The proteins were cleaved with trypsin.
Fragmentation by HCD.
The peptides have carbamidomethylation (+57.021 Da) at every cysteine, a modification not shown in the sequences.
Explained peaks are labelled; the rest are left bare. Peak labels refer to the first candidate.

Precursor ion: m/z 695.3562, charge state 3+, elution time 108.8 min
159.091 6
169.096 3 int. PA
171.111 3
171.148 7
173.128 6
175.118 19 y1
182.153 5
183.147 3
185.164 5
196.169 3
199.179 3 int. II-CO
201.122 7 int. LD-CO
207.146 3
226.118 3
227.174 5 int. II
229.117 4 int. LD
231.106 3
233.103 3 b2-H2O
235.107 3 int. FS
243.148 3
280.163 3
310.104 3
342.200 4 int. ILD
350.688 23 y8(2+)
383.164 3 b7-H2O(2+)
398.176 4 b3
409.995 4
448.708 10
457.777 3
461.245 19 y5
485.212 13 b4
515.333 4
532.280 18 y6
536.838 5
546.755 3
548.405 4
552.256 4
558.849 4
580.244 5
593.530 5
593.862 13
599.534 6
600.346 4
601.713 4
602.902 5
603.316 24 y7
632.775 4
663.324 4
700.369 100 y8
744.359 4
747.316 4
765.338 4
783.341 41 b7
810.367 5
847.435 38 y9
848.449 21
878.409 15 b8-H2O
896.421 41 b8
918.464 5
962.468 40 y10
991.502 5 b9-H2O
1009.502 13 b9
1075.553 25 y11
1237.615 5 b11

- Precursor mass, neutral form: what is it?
  The calculation (m/z − 1.00728) × 3 returns 2083.047 Da.

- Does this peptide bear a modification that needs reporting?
  Yes. Present: acetylation on the N-terminus.

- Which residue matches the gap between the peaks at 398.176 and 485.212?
  Gap 87.036: serine (S), residue mass 87.032.

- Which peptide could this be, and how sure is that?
  (ac)-AHFSPSNIILDFPAAGSAAR, firm, 99%

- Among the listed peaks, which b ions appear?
  b3, b4, b7, b8, b9 and b11.

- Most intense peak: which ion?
  m/z: 700.369 | Ion: y8 | Description: the last 8 residues (PAAGSAAR), charge 1+